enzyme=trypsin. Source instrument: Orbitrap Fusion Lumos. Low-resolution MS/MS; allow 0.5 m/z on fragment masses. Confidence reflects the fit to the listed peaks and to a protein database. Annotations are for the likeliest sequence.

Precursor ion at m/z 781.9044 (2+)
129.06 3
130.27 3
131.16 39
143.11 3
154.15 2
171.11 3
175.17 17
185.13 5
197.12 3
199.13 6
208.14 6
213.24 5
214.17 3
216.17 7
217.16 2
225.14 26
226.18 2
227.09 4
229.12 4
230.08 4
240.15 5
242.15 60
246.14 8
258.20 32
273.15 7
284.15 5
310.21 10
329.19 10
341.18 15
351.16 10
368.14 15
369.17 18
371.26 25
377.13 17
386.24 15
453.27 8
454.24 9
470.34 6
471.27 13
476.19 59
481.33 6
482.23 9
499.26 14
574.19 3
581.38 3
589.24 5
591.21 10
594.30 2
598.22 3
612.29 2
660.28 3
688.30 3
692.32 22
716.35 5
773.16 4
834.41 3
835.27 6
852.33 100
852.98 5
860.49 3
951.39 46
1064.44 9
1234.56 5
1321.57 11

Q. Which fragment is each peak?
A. 852.33 [y7]; 242.15 [b2]; 476.19 [y4]; 951.39 [y8]; 225.14 [b2-17]; 692.32 [y6]; 369.17 [b4-17]; 377.13 [y3]; 175.17 [y1]; 368.14 [b4-18]; 386.24 [b4]; 499.26 [b5]; 471.27 [a5]; 1321.57 [y12]; 329.19 [b3]; 591.21 [y5]; 1064.44 [y9]; 482.23 [b5-17]; 246.14 [y2]; 481.33 [b5-18]; 835.27 [y7-17]; 1234.56 [y11]; 716.35 [y13-18^2]; 589.24 [y10^2]; 229.12 [y2-17]; 574.19 [y5-17]; 834.41 [y7-18]; 594.30 [b6-18]; 612.29 [b6]

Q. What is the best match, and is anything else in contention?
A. LQSGILVC(+57.02)TDVMAR
Confidence: 99%
Alternative assignments: n/a

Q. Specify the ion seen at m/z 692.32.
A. m/z 692.32 = y6; the last 6 residues (TDVMAR), charge 1+.

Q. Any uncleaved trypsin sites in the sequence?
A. Zero.